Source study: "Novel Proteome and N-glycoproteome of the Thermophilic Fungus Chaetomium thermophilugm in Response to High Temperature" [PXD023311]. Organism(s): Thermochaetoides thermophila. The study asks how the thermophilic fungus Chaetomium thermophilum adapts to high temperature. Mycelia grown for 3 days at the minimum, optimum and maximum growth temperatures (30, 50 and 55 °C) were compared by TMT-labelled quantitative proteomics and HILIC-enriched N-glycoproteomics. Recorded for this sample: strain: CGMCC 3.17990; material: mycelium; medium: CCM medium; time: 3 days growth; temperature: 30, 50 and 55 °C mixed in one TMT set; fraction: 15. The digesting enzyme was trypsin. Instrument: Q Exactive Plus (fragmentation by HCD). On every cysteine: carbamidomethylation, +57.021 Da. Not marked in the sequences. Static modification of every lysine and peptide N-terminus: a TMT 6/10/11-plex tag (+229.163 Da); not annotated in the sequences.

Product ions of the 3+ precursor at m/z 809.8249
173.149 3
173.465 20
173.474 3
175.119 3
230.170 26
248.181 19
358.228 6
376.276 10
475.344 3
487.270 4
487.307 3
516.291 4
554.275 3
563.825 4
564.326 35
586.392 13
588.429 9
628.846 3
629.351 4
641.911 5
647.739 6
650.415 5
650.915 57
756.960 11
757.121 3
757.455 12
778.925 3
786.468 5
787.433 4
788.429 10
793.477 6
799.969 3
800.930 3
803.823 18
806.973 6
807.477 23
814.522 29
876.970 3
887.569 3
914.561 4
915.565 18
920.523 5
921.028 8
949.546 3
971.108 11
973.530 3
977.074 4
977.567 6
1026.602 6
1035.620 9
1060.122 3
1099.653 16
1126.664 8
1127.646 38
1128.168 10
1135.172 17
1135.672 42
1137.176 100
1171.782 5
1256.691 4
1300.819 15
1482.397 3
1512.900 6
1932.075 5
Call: QEAKPN[+0.9840]EKPELVK 0.99
Modified residues: deamidation on N6; Formula: C98[13C]16H191N21[15N]4O31; Calculated mass: 2426.4556 Da; Intensity explained: 58%; Cleavages seen: 9 of 12; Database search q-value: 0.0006; Protein: 40S ribosomal protein s15-like protein (CTHT_0009120, G0S084); Residues: 73-85; Protein's organism: Chaetomium thermophilum
Peaks accounted for:
| m/z | ion |
|---|---|
| 230.17 | intact tag |
| 358.23 | b1+ |
| 376.28 | y1+ |
| 475.34 | y2+ |
| 487.27 | b2+ |
| 487.31 | internal EK |
| 564.33 | b6++ |
| 586.39 | y6++ |
| 588.43 | y3+ |
| 628.85 | b7++ |
| 629.35 | b7++ isotope |
| 641.91 | y7-H2O++ |
| 647.74 | y11+++ |
| 650.92 | y7++ |
| 756.96 | y9++ |
| 757.46 | y9++ isotope |
| 803.82 | p-H2O+++ |
| 807.48 | b8++ |
| 814.52 | y5+ |
| 887.57 | a4+ |
| 915.57 | b4+ |
| 920.52 | b10++ |
| 921.03 | b10++ isotope |
| 971.11 | y11++ |
| 977.07 | b11++ |
| 977.57 | b11++ isotope |
| 1026.60 | b12++ |
| 1035.62 | y12++ |
| 1099.65 | a6+ |
| 1127.65 | b6+ |
| 1171.78 | y6+ |
| 1256.69 | b7+ |
| 1300.82 | y7+ |
| 1512.90 | y9+ |